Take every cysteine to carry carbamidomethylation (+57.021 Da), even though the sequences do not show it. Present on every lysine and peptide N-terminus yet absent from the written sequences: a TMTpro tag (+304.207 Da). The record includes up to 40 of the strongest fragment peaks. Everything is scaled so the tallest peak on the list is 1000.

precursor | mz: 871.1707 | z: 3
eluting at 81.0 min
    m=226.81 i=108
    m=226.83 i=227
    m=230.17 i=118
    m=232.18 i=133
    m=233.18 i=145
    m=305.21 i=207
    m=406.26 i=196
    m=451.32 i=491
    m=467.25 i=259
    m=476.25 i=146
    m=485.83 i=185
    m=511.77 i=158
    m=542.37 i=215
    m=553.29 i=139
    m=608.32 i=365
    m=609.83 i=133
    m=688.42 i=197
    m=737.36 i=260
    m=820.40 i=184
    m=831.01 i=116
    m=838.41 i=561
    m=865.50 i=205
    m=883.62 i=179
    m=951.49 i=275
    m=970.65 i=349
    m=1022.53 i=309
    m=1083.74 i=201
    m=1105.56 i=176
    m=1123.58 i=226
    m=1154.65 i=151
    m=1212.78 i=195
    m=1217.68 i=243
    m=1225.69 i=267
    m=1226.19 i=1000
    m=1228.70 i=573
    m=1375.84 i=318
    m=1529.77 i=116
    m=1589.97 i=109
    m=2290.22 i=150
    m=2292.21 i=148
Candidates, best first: {"TSDETIATIYELSKK": "99%"}
Modified residues: only the fixed ones
Elemental formula: C98[13C]21H198N20[15N]6O37
Bonds covered: 13 of 14
Source protein: enoyl-CoA hydratase (Bd1836, Q6MM12)
Location: 474-488
Measured neutral mass: 2610.490 Da
Peak identities:
    m=226.81 i=108 <?>
    m=226.83 i=227 <?>
    m=230.17 i=118 <?>
    m=232.18 i=133 <?>
    m=233.18 i=145 <?>
    m=305.21 i=207 <cleaved tag>
    m=406.26 i=196 <b1>
    m=451.32 i=491 <y1>
    m=467.25 i=259 <?>
    m=476.25 i=146 <?>
    m=485.83 i=185 <y3 2+>
    m=511.77 i=158 <?>
    m=542.37 i=215 <y4 2+>
    m=553.29 i=139 <?>
    m=608.32 i=365 <b3>
    m=609.83 i=133 <?>
    m=688.42 i=197 <y6 2+>
    m=737.36 i=260 <b4>
    m=820.40 i=184 <b5-H2O>
    m=831.01 i=116 <y9 2+>
    m=838.41 i=561 <b5>
    m=865.50 i=205 <parent-NH3 3+>
    m=883.62 i=179 <y2>
    m=951.49 i=275 <b6>
    m=970.65 i=349 <y3>
    m=1022.53 i=309 <b7>
    m=1083.74 i=201 <y4>
    m=1105.56 i=176 <b8-H2O>
    m=1123.58 i=226 <b8>
    m=1154.65 i=151 <?>
    m=1212.78 i=195 <y5>
    m=1217.68 i=243 <?>
    m=1225.69 i=267 <?>
    m=1226.19 i=1000 <?>
    m=1228.70 i=573 <?>
    m=1375.84 i=318 <y6>
    m=1529.77 i=116 <?>
    m=1589.97 i=109 <y8>
    m=2290.22 i=150 <?>
    m=2292.21 i=148 <?>

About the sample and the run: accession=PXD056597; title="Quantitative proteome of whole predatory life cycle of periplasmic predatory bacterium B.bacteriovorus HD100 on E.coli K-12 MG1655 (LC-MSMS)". Taxon: Bdellovibrio bacteriovorus HD100. Digestion enzyme: trypsin. Acquisition instrument: Orbitrap Fusion Lumos.